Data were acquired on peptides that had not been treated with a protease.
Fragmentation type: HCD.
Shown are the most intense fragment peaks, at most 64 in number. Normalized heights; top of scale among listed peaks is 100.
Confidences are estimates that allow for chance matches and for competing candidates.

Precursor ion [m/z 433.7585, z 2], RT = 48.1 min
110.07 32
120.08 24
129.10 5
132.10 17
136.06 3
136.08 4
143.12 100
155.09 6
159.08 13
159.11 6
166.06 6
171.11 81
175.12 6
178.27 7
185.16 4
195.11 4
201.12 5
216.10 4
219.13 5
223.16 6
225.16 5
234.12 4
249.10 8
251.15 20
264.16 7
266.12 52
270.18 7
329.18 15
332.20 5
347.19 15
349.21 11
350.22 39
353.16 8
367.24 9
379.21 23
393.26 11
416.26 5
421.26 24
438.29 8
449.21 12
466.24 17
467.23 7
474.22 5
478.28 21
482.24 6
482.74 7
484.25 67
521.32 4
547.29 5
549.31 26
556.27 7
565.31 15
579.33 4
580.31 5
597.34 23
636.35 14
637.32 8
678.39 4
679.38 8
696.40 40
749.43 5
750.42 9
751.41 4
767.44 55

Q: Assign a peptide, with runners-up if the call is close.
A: VAVIHQSL (99%)

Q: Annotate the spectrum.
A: 110.07 immonium H, 132.10 y1, 143.12 a2, 171.11 b2, 201.12 y2-18, 216.10 int QS, 219.13 y2, 223.16 int IH-28, 251.15 int IH, 266.12 int HQ, 270.18 b3, 329.18 y3-18, 347.19 y3, 350.22 int VIH, 353.16 int HQS, 379.21 int IHQ, 421.26 int AVIH, 466.24 y4-18, 467.23 y4-17, 478.28 int VIHQ, 484.25 y4, 579.33 y5-18, 580.31 y5-17, 597.34 y5, 678.39 y6-18, 679.38 y6-17, 696.40 y6, 749.43 y7-18, 750.42 y7-17, 767.44 y7

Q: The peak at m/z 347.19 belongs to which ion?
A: m/z 347.19 is identified as y3, representing the last 3 residues (QSL), charge 1+.

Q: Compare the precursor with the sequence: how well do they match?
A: Taking 433.7584 as the calculated m/z, the error equals +0.3 ppm.